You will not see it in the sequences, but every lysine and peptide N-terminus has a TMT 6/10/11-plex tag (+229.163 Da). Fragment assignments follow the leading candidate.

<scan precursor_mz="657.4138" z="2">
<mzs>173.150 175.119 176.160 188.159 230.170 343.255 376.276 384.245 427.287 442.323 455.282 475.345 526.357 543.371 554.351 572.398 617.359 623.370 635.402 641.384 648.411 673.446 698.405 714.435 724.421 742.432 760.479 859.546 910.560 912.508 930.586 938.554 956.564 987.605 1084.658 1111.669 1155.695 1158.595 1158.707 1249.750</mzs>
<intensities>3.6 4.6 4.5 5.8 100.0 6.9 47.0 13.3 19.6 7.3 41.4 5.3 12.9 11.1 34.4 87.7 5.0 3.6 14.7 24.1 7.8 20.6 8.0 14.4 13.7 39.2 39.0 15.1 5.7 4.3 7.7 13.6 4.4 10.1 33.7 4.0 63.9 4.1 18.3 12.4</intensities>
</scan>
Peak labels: 230.170 intact tag; 376.276 y1; 384.245 b2; 427.287 a3; 455.282 b3; 475.345 y2; 526.357 a4; 554.351 b4; 572.398 y3; 623.370 b5-H2O; 641.384 b5; 648.411 parent-H2O^2; 673.446 y4; 714.435 a6; 724.421 b6-H2O; 742.432 b6; 760.479 y5; 859.546 y6; 910.560 a8; 930.586 y7; 938.554 b8; 987.605 y8
Likeliest peptide: PGAVSTPVK
Assignment confidence: near certain
Calculated monoisotopic mass: 1312.8120 Da
Bonds covered: 8 of 8
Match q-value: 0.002
Protein's organism: Canis lupus
Precursor neutral mass: 1312.813 Da

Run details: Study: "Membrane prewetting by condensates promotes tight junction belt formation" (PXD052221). The sample is from Canis lupus familiaris. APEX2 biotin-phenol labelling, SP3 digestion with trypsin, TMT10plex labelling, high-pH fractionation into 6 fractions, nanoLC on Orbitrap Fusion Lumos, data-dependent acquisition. Conditions of this sample: strain: MDCK-II. Proteins were proteolysed with trypsin. The measurements were made on Orbitrap Fusion Lumos.